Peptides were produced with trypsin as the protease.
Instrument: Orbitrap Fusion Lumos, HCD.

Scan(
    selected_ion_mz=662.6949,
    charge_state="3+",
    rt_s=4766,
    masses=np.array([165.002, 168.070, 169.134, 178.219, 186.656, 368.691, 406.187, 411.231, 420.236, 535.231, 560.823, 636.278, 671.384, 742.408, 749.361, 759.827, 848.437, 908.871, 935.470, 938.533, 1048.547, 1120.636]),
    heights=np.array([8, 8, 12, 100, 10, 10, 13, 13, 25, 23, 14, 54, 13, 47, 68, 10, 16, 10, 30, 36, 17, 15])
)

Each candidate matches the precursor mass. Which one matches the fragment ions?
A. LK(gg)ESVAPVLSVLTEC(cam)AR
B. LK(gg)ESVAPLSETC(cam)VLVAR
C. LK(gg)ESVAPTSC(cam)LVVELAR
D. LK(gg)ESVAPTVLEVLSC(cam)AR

LK(gg)ESVAPVLSVLTEC(cam)AR, option A.

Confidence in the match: secure
Fragment annotation: y3 +C(cam)AR at 406.19, y4 +E at 535.23, y5 +T at 636.28, y6 +L at 749.36, y7 +V at 848.44, y8 +S at 935.47, y9 +L at 1048.55, b6 at 742.41, b7 2+ +P at 420.24, b8 +V at 938.53, b7-H2O 2+ at 411.23, b10-H2O at 1120.64, b10-H2O 2+ at 560.82